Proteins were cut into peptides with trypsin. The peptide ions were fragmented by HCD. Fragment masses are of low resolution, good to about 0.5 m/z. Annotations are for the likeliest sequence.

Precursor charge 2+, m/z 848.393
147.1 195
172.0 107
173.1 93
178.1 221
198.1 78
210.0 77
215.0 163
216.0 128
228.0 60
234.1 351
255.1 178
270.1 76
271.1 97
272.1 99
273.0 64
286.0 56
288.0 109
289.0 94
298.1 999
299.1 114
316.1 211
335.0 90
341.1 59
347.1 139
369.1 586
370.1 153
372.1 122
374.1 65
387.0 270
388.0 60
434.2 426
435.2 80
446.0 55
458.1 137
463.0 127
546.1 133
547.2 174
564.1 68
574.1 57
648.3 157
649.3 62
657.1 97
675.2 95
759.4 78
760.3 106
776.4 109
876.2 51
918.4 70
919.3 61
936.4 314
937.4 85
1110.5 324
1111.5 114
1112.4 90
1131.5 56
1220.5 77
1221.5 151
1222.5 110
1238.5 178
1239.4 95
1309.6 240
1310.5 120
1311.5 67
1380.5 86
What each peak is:
* 147.1 = y1
* 198.1 = b2-NH3
* 215.0 = b2
* 288.0 = a3
* 298.1 = b3-H2O
* 316.1 = b3
* 369.1 = b4-H2O
* 374.1 = y3
* 387.0 = b4
* 388.0 = b4 M+1
* 458.1 = b5
* 675.2 = y6
* 876.2 = b8-NH3
* 1110.5 = y9
* 1111.5 = y9 M+1
* 1220.5 = y10-H2O
* 1221.5 = y10-NH3
* 1222.5 = y10-NH3 M+1
* 1238.5 = y10
* 1239.4 = y10 M+1
* 1309.6 = y11
* 1310.5 = y11 M+1
* 1380.5 = y12
Best hit: [Carbamyl]-GNTAAQM[Oxidation]C[Carbamidomethyl]QTLSLNK
Confidence in the match: 0.85
Mods: carbamylation on the N-terminus, oxidation on M7 and carbamidomethylation on C8
Explained intensity: 48%
Backbone bonds with an ion: 8 of 14
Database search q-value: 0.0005
Observed mass: 1694.771 Da